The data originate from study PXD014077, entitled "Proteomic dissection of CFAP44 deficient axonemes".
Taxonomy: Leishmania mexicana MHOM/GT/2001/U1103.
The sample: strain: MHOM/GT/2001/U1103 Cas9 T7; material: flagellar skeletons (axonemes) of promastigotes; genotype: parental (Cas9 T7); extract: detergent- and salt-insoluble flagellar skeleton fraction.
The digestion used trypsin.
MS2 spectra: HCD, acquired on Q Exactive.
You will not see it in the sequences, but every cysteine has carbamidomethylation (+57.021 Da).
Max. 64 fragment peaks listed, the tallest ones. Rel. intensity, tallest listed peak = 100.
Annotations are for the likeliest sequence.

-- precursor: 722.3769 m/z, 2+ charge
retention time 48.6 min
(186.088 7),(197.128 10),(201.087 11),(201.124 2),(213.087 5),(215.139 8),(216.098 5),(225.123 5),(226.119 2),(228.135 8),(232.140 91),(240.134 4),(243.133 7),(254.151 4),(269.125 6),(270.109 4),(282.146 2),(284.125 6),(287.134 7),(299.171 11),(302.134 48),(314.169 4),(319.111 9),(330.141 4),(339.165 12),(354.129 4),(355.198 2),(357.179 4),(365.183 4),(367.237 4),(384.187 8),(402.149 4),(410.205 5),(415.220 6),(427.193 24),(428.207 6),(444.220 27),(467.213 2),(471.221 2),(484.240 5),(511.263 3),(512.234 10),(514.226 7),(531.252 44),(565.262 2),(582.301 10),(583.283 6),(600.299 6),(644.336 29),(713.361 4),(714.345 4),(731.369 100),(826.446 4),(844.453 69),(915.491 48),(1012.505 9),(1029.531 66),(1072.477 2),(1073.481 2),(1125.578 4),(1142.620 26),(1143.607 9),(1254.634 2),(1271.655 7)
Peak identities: 232.14 (y2 +GR) | 444.22 (y4 +PD) | 531.25 (y5 +S) | 644.34 (y6 +L) | 731.37 (y7 +S) | 844.45 (y8 +L) | 915.49 (y9 +A) | 1029.53 (y10 +N) | 1142.62 (y11 +L) | 1271.66 (y12 +E) | 302.13 (b3 +TAE) | 415.22 (b4 +L) | 600.30 (b6 +NA) | 330.14 (y3-NH3) | 427.19 (y4-NH3) | 514.23 (y5-NH3) | 714.35 (y7-NH3) | 357.18 (y7-H2O^2+) | 826.45 (y8-H2O) | 1012.51 (y10-NH3) | 1254.63 (y12-NH3) | 284.13 (b3-H2O) | 512.23 (b5-NH3) | 186.09 (internal NA) | 201.09 (internal AE) | 201.12 (internal LS) | 213.09 (internal PD) | 215.14 (internal EL-CO) | 225.12 (internal EL-H2O) | 228.14 (internal LN) | 243.13 (internal EL) | 270.11 (internal PDG) | 299.17 (internal LNA) | 314.17 (internal AEL)
Possible identities:
* TAELNALSLSPDGR [99%]
Calculated monoisotopic mass: 1442.7365 Da | Matched intensity: 82% | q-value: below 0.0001